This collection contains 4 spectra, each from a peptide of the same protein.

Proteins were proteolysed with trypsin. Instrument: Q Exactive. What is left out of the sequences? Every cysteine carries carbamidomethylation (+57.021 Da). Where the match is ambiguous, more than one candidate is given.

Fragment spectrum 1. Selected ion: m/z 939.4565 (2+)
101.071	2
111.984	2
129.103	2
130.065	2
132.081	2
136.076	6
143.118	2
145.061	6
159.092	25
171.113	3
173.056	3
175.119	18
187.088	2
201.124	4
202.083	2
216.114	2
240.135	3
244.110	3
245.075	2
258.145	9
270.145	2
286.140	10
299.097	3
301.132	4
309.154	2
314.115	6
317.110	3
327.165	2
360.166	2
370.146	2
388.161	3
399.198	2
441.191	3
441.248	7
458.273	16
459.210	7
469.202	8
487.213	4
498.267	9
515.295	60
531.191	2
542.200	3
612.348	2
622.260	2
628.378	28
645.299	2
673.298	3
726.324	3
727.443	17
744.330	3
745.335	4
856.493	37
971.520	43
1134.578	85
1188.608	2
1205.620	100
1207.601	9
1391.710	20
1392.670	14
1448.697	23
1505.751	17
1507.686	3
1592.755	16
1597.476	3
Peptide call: DGLSGGWAYDEVLGPSVR - near certain
Ions assigned: 1205.620 is y11 | 1134.578 is y10 | 515.295 is y5 | 971.520 is y9 | 856.493 is y8 | 628.378 is y6 | 159.092 is W immonium | 1448.697 is y13 | 1391.710 is y12 | 175.119 is y1 | 727.443 is y7 | 1505.751 is y14 | 1592.755 is y15 | 458.273 is y4 | 286.140 is b3 | 258.145 is a3 | 498.267 is y5-NH3 | 469.202 is b6-H2O | 441.248 is y4-NH3 | 145.061 is a2 | 136.076 is Y immonium | 301.132 is internal GGW | 201.124 is internal LS | 487.213 is b6 | 388.161 is internal SGGW | 171.113 is internal GL | 744.330 is b8 | 726.324 is b8-H2O | 673.298 is b7 | 173.056 is b2 | 244.110 is internal GW | 216.114 is internal GW-CO | 1188.608 is y11-NH3 | 143.118 is internal GL-CO | 202.083 is internal SGG | 645.299 is a7 | 245.075 is internal DE

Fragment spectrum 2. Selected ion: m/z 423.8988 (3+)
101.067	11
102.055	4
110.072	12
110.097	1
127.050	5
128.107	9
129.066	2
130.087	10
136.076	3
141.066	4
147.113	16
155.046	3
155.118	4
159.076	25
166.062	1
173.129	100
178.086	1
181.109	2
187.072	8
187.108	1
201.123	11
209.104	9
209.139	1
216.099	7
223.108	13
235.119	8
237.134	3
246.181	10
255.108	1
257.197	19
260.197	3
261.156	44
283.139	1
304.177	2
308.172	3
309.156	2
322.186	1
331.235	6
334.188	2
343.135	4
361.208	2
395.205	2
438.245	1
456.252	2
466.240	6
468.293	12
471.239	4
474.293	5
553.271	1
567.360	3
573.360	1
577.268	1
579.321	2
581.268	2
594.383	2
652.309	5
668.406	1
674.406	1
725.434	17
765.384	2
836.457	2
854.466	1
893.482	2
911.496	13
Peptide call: TVSAGEGTVHALK - near certain
Ions assigned: 173.129 is a2 | 159.076 is internal SA | 725.434 is y7 | 147.113 is y1 | 911.496 is y9 | 110.072 is H immonium | 468.293 is y4 | 201.123 is b2 | 130.087 is y1-NH3 | 209.104 is internal HA | 187.072 is internal GE | 216.099 is internal SAG | 331.235 is y3 | 141.066 is internal SA-H2O | 102.055 is E immonium | 567.360 is y5 | 260.197 is y2 | 237.134 is internal VH | 308.172 is internal VHA | 893.482 is y9-H2O | 456.252 is y9++ | 129.066 is internal AG | 181.109 is internal HA-CO | 395.205 is internal GTVH | 836.457 is y8-H2O | 322.186 is internal HAL | 668.406 is y6 | 854.466 is y8 | 187.108 is internal VS | 209.139 is internal VH-CO
Further peaks fit a co-eluting peptide: GNTVLDVK, charge 2, m/z 423.24; its peaks: 246.181 is y2 | 361.208 is y3 | 474.293 is y4 | 573.360 is y5 | 674.406 is y6

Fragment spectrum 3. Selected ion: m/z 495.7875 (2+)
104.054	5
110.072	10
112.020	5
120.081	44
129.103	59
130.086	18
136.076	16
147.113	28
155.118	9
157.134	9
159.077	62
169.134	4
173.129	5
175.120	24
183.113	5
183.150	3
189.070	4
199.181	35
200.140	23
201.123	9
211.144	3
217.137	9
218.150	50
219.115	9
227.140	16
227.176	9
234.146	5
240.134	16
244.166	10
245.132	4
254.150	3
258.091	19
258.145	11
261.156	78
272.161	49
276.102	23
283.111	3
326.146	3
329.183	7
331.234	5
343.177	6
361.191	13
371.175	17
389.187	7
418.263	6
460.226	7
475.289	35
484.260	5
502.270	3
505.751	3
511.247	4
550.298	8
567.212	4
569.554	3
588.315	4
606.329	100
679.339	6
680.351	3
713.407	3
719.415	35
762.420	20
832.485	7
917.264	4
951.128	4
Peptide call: SALIMGSIAK - near certain
Ions assigned: 606.329 is y6 | 159.077 is b2 | 129.103 is y1-H2O | 218.150 is y2 | 272.161 is b3 | 719.415 is y7 | 475.289 is y5 | 199.181 is internal LI-CO | 147.113 is y1 | 276.102 is internal MGS | 200.140 is y2-H2O | 258.091 is internal MGS-H2O | 130.086 is y1-NH3 | 240.134 is internal GSI-H2O | 258.145 is internal GSI | 244.166 is a3 | 227.176 is internal LI | 201.123 is y2-NH3 | 217.137 is internal IM-CO | 329.183 is internal GSIA | 389.187 is internal IMGS | 418.263 is y4 | 331.234 is y3 | 104.054 is M immonium | 189.070 is internal MG | 245.132 is internal IM | 588.315 is y6-H2O | 254.150 is b3-H2O

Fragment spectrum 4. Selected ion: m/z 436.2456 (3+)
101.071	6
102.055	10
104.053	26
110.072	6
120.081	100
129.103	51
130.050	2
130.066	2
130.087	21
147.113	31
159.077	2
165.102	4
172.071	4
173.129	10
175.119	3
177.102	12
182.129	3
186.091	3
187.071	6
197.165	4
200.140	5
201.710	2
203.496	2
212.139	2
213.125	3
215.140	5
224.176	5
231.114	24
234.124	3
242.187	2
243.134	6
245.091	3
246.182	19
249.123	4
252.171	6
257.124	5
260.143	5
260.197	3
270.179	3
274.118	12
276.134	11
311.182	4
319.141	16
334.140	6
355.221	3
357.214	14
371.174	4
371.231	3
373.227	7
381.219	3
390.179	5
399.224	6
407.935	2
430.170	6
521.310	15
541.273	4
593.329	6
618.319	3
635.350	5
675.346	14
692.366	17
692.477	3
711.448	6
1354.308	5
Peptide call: MKLEIGNFQVK - near certain
Ions assigned: 120.081 is F immonium | 129.103 is y1-H2O | 147.113 is y1 | 104.053 is M immonium | 130.087 is y1-NH3 | 246.182 is y2 | 692.366 is y6 | 319.141 is internal GNF | 521.310 is y4 | 357.214 is y3-NH3 | 675.346 is y6-NH3 | 276.134 is internal FQ | 102.055 is E immonium | 373.227 is b3 | 101.071 is Q immonium | 243.134 is internal LE | 390.179 is internal NFQ | 215.140 is internal LE-CO | 260.143 is b2 | 635.350 is y5 | 172.071 is internal GN | 618.319 is y5-NH3 | 371.231 is internal KLE | 242.187 is internal KL

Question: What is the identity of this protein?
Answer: Glycine reductase complex proprotein (TPE_0063, S6A2E9, Treponema pedis).

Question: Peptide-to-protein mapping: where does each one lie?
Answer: MKLEIGNFQVK (1-11), TVSAGEGTVHALK (85-97), SALIMGSIAK (296-305), DGLSGGWAYDEVLGPSVR (395-412).

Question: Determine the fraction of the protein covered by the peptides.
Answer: The peptides cover 52 of the 441 residues, i.e. 12%.